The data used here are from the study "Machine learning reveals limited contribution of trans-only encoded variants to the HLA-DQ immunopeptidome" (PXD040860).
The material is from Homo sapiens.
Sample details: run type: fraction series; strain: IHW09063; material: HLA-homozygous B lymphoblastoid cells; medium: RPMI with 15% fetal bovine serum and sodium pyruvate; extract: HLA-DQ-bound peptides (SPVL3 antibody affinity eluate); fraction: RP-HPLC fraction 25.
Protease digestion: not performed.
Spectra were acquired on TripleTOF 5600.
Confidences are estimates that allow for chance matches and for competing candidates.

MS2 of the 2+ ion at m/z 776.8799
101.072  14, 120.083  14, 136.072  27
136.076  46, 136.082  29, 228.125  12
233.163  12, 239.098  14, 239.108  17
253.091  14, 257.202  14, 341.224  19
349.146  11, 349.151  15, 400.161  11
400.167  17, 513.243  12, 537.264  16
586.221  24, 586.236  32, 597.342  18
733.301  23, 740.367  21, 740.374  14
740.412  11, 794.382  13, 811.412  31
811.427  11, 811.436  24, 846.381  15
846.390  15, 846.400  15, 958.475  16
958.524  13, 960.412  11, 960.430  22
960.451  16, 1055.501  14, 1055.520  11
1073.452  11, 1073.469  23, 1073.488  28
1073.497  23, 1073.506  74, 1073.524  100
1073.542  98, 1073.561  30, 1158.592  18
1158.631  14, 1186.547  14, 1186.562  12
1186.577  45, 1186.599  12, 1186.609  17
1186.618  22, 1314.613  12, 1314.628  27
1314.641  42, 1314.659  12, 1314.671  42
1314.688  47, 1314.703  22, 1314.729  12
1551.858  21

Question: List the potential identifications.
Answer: INLFHDAFDIQYG
Estimated probability: 99%

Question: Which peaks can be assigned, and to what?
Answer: b9 1073.506, imm. Y 136.076, b11 1314.641, b7 811.412, b3 341.224, a10 1158.592, b8 958.475, b9²⁺ 537.264, y3-H2O 349.151, imm. F 120.083, y2 239.098, imm. Q 101.072, b6 740.374, b9-H2O 1055.501, b7-NH3 794.382, int. LFHD 513.243, b10 1186.599, int. FHD 400.161

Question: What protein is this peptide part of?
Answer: Solute carrier family 12 member 2 (SLC12A2, P55011), residues 904 to 916.

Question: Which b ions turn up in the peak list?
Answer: b3, b6, b7, b8, b9, b10 and b11.

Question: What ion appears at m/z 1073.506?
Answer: At m/z 1073.506: b9, corresponding to the first 9 residues (INLFHDAFD), charge 1+.

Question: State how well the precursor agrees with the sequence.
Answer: The mass error is +6.1 ppm, as the calculated m/z is 776.8752.